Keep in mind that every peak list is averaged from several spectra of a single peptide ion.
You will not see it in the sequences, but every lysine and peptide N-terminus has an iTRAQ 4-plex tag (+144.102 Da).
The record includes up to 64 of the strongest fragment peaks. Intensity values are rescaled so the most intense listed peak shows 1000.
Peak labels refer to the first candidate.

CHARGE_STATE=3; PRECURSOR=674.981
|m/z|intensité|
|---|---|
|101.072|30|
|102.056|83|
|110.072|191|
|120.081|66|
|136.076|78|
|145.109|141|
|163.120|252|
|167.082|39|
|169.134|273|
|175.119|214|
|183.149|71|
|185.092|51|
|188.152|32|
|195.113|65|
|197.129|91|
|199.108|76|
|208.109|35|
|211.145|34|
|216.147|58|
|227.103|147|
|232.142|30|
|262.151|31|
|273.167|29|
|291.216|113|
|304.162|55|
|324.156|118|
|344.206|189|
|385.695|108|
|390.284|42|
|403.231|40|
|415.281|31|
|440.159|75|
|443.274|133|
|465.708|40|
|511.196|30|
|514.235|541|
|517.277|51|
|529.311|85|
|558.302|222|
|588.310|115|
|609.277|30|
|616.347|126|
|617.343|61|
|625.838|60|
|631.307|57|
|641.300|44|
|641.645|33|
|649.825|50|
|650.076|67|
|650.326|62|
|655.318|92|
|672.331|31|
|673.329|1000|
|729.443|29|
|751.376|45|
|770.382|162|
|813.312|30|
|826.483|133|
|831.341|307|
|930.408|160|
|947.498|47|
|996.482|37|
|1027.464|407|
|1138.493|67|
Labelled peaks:
immonium Q 101.07
immonium E 102.06
immonium Y 136.08
cleaved tag 145.11
internal-PV-CO 169.13
y1 175.12
a1 188.15
internal-PP 195.11
internal-PV 197.13
internal-PE-CO 199.11
b1 216.15
internal-PE 227.10
y2 304.16
internal-PPE 324.16
b2 344.21
y3 403.23
a3 415.28
internal-PVY[Phospho] 440.16
b3 443.27
y7++ 465.71
internal-PVY[Phospho]A 511.20
y8++ 514.24
y4 517.28
b4 558.30
y5 588.31
b5-H2O 655.32
b5 673.33
b6 770.38
y6 831.34
y7 930.41
b8 996.48
y8 1027.46
y9-H2O 1138.49
Interpretation: AQVDDPPEPVY[Phospho]ANVER
Confidence: 99%
PTMs: phosphorylation on Y11
Molecular formula: C82[13C]3H132N22[15N]O32P
Bond coverage: 14 of 15

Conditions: The sample was obtained from Mus musculus. Ion dissociation was performed by HCD.